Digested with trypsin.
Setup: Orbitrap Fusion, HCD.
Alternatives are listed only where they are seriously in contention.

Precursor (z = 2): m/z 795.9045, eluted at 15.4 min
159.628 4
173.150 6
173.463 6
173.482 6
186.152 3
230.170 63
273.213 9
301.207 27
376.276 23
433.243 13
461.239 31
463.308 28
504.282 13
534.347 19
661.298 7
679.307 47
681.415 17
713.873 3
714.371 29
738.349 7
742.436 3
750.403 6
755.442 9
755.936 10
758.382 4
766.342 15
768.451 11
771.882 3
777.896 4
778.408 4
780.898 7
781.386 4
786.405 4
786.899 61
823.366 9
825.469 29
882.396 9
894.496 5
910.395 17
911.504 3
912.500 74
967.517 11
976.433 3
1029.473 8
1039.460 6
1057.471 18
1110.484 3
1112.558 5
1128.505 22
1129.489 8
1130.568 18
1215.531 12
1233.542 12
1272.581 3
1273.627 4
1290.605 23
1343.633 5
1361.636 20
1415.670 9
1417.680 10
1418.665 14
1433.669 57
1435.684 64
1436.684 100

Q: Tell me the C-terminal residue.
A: Lysine, i.e. K.

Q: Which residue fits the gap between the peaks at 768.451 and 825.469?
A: The residue mass of glycine (G) is 57.021, which matches the gap of 57.018.

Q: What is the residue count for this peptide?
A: Its length is 10 residues.

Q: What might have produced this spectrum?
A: [+229.1629]-AC[+57.0215]W[+31.9898]SGSFASK[+229.1629], probable

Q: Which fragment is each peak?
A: y1 +K[+229.1629] 376.276; y2 +S 463.308; y3 +A 534.347; y4 +F 681.415; y5 +S 768.451; y6 +G 825.469; y7 +S 912.500; y8 +W[+31.9898] 1130.568; y9 +C[+57.0215] 1290.605; b1 +[+229.1629]-A 301.207; b2 +C[+57.0215] 461.239; b3 +W[+31.9898] 679.307; b4 +S 766.342; b5 +G 823.366; b6 +S 910.395; b7 +F 1057.471; b8 +A 1128.505; b9 +S 1215.531; y7-H2O 894.496; y8-H2O 1112.558; y9-H2O 1272.581; b3-H2O 661.298; b7-H2O 1039.460; b8-H2O 1110.484; a1 273.213; a2 433.243; a4 738.349; a6 882.396; a7 1029.473; prec-H2O++ 786.899; intact tag 230.170

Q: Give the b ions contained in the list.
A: b1, b2, b3, b4, b5, b6, b7, b8 and b9.